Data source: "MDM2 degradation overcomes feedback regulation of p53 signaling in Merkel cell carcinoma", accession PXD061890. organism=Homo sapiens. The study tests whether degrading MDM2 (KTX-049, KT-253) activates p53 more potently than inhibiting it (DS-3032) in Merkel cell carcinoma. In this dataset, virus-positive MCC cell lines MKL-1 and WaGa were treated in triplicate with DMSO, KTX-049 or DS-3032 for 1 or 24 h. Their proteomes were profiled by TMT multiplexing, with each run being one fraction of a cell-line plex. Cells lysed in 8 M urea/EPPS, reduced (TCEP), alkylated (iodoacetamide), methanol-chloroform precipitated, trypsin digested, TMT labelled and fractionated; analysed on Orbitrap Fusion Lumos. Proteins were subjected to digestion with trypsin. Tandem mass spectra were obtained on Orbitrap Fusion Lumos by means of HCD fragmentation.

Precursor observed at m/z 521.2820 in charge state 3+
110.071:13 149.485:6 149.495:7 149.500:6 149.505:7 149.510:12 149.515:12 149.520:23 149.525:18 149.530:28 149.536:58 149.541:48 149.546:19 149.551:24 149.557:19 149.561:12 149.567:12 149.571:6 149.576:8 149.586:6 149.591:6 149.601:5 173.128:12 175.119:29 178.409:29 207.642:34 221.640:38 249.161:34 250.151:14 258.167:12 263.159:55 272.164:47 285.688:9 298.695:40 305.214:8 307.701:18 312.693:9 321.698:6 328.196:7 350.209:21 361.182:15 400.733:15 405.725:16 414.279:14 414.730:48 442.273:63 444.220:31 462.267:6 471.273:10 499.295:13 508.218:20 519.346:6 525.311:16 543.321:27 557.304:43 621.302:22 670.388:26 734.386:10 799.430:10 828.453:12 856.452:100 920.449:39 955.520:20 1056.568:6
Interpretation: (tmtpro)-HTVGELLM(ox)ADR, 0.99
Modifications: a TMTpro tag on the N-terminus and oxidation on M8
Molecular formula: C60[13C]7H113N17[15N]2O21S
Calculated monoisotopic mass: 1560.8255 Da
Precursor mass error: -0.8 ppm
Explained intensity: 57%
Bonds covered: 9 of 10
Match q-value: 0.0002
Source protein: Sodium-dependent multivitamin transporter (SLC5A6, Q9Y289)
Residues: 54-64
Organism: Homo sapiens
Observed mass: 1560.824 Da
Fragment ions: 856.452 (y8-CH4SO); 442.273 (b1); 263.159 (b2-H2O^2); 414.730 (b5^2); 272.164 (b2^2); 557.304 (y5-CH4SO); 920.449 (y8); 221.640 (b1^2); 444.220 (y4-CH4SO); 175.119 (y1); 543.321 (b2); 670.388 (y6-CH4SO); 621.302 (y5); 350.209 (b4^2); 955.520 (y9-CH4SO); 508.218 (y4); 405.725 (b5-H2O^2); 525.311 (b2-H2O); 361.182 (y3); 414.279 (a1); 110.071 (imm. H); 828.453 (b5); 734.386 (y6); 471.273 (b6^2); 799.430 (y7-CH4SO); 312.693 (b3-H2O^2); 305.214 (cleaved tag); 1056.568 (y10-CH4SO); 462.267 (b6-H2O^2); 321.698 (b3^2)